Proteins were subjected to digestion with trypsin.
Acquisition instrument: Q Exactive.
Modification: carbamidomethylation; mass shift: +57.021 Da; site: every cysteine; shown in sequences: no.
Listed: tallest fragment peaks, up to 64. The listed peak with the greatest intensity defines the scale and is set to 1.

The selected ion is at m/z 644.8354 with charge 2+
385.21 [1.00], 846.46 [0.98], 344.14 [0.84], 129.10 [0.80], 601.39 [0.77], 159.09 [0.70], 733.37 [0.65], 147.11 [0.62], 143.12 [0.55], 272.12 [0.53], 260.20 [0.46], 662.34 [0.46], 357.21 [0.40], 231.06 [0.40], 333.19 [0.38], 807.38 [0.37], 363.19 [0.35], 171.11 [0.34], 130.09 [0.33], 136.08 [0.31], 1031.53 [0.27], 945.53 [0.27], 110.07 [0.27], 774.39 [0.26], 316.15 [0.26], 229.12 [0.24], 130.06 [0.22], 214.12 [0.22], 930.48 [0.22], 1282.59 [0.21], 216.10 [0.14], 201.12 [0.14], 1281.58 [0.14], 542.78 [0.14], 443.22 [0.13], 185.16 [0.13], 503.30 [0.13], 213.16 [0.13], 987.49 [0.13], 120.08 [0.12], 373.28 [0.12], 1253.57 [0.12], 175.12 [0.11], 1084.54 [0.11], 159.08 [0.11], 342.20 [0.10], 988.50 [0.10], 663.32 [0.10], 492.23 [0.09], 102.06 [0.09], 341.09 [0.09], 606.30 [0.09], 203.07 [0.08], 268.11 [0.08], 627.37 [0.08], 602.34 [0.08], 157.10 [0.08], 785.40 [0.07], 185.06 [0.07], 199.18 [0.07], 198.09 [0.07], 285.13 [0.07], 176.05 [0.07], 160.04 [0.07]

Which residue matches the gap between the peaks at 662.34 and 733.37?
gap=71.03; residue=alanine (A); residue mass=71.04

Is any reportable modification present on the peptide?
The answer is no.

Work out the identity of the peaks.
102.06 imm E | 129.10 y1-H2O | 130.09 y1-NH3 | 147.11 y1 | 203.07 a2 | 231.06 b2 | 316.15 a3 | 344.14 b3 | 363.19 y3 | 443.22 b4 | 492.23 y4 | 662.34 y6 | 733.37 y7 | 846.46 y8 | 945.53 y9

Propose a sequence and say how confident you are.
DDLVLAGLESEK
Certainty: 0.99

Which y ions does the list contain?
y1, y3, y4, y6, y7, y8 and y9.

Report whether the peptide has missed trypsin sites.
None were missed.

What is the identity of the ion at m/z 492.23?
Ion: y4. m/z: 492.23. Corresponds to the last 4 residues (ESEK), charge 1+.

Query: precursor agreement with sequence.
Against the calculated m/z of 644.8352, the error is +0.3 ppm.